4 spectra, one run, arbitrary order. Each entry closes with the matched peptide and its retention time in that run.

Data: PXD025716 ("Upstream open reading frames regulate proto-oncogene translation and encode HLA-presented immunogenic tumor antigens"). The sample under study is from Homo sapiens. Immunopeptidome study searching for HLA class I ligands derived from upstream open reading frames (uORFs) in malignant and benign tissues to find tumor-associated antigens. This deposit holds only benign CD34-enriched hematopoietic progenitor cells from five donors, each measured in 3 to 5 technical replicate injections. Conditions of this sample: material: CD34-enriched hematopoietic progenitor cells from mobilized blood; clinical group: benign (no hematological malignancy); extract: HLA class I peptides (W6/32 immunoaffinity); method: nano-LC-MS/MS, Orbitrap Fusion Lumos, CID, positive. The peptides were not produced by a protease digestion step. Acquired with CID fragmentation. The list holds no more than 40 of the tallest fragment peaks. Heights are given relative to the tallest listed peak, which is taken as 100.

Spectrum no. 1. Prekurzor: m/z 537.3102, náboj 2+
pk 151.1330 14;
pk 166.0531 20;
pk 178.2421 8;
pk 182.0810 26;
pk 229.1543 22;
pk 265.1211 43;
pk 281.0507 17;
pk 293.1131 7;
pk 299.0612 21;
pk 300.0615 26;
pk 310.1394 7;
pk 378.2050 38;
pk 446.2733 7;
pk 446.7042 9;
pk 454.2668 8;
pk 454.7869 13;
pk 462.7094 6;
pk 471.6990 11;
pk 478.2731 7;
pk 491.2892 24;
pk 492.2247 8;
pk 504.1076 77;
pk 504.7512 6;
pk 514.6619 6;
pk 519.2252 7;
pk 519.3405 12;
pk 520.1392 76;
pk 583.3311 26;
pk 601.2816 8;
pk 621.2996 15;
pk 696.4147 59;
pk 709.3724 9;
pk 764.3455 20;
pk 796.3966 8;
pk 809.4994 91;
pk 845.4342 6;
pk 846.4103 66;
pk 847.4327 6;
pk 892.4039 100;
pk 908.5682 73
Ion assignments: 166.0531 y1+, 265.1211 y2+, 378.2050 y3+, 446.2733 b8-NH3++, 454.7869 b8++, 491.2892 y4+, 583.3311 b5+, 696.4147 b6+, 809.4994 b7+, 908.5682 b8+
Likeliest peptide: VRNNVIIVM(ox)
Posterior probability: 99%
Other contenders: none
RT: 41.9 min

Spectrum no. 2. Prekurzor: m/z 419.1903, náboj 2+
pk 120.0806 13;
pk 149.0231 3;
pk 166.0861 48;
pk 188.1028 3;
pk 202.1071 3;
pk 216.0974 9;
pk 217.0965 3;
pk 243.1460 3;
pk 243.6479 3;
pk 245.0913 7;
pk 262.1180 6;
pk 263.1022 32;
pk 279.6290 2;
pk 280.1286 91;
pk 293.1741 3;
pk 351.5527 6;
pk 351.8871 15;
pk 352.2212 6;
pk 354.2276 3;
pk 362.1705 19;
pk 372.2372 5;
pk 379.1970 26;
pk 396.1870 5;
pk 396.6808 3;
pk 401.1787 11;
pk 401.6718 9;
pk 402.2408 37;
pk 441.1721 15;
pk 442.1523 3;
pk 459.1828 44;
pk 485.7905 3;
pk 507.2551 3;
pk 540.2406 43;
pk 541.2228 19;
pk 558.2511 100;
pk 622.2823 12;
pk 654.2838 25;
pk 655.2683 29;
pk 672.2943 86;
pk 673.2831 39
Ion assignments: 120.0806 immonium F, 166.0861 y1+, 188.1028 a2+, 216.0974 b2+, 262.1180 y2-H2O+, 263.1022 y2-NH3+, 280.1286 y2+, 362.1705 y3-NH3+, 379.1970 y3+, 441.1721 b5-H2O+, 442.1523 b5-NH3+, 459.1828 b5+, 507.2551 y5+, 540.2406 b6-H2O+, 541.2228 b6-NH3+, 558.2511 b6+, 622.2823 y6+, 654.2838 b7-H2O+, 655.2683 b7-NH3+, 672.2943 b7+
Likeliest peptide: NTDGAVNF
Posterior probability: 99%
Other contenders: none
RT: 39.5 min

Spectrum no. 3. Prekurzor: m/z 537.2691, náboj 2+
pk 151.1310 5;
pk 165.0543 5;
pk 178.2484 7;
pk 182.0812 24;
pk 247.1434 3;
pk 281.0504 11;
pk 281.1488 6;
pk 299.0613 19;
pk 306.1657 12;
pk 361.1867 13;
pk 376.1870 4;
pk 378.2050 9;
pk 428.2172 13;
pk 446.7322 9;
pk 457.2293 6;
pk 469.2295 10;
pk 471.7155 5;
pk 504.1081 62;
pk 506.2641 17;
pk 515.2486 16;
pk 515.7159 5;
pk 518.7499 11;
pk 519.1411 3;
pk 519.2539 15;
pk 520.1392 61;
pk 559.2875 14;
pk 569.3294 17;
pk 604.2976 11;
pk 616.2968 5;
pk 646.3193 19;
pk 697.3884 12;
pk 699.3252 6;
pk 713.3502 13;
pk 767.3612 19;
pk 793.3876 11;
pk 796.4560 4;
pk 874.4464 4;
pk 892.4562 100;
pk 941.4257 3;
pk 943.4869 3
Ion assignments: 182.0812 y1+, 247.1434 b2+, 281.1488 y2+, 361.1867 b3+, 428.2172 y3+, 515.2486 y4+, 559.2875 b5+, 616.2968 y5+, 646.3193 b6+, 713.3502 y6+, 793.3876 b7+, 874.4464 b8-H2O+, 892.4562 b8+
Likeliest peptide: FVNPTSFVY
Posterior probability: 99%
Other contenders: none
RT: 75.2 min

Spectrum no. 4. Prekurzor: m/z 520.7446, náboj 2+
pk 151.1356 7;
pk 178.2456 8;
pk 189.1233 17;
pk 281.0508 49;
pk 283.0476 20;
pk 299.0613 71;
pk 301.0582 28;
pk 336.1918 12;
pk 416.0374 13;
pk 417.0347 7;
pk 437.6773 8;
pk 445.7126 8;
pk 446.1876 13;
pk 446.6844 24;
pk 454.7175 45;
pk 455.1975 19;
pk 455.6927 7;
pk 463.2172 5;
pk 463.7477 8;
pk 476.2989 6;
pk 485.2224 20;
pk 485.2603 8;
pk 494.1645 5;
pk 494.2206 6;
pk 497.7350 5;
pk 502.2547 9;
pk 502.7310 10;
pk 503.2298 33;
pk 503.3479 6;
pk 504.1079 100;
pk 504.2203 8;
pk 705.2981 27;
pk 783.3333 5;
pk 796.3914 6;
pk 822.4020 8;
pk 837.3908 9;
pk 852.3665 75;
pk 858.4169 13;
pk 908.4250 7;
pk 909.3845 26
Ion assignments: 189.1233 y2+, 336.1918 y3+, 446.1876 b8-H2O++, 446.6844 b8-NH3++, 455.1975 b8++, 504.2203 b4+, 705.2981 b6+, 783.3333 y7+, 852.3665 b7+, 909.3845 b8+
Likeliest peptide: TRMDSNFGL
Posterior probability: 99%
Other contenders: none
RT: 45.8 min